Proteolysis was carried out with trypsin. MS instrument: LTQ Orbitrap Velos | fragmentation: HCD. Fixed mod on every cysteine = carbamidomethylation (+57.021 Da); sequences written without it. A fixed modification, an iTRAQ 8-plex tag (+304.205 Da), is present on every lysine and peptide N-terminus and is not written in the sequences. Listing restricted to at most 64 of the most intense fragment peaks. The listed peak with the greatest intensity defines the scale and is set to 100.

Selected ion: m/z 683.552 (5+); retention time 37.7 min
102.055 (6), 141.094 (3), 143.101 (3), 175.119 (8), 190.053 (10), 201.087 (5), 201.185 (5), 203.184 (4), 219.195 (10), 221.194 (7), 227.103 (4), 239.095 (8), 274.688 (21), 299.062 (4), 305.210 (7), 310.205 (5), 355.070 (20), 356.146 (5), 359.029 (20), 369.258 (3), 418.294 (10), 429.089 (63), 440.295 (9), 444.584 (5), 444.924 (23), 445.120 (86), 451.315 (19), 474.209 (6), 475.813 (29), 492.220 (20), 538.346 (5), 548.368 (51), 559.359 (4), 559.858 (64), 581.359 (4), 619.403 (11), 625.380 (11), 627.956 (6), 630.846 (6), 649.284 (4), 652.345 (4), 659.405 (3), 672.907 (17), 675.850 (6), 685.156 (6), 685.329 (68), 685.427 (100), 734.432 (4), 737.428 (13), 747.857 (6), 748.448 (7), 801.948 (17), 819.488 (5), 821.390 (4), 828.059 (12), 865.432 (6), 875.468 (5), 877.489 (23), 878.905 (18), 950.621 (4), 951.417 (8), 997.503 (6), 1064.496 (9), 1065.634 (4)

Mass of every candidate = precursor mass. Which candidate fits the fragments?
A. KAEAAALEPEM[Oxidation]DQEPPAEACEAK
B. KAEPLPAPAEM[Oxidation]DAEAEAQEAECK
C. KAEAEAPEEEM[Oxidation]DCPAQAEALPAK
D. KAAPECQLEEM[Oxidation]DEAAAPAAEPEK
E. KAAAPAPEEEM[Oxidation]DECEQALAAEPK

E: KAAAPAPEEEM[Oxidation]DECEQALAAEPK.

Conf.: near certain, 99%
Assigned peaks: imm. E at 102.055, y2^2+ at 274.688, intact tag at 305.210, int PEE at 356.146, b1^2+ at 369.258, b3^2+ at 440.295, y1 at 451.315, b4^2+ at 475.813, y2 at 548.368, b6^2+ at 559.858, y9^2+ at 630.846, y3-H2O at 659.405, b8^2+ at 672.907, b9^2+ at 737.428, y4 at 748.448, b10^2+ at 801.948, y5 at 819.488, b11^2+ at 875.468, b4 at 950.621, b13^2+ at 997.503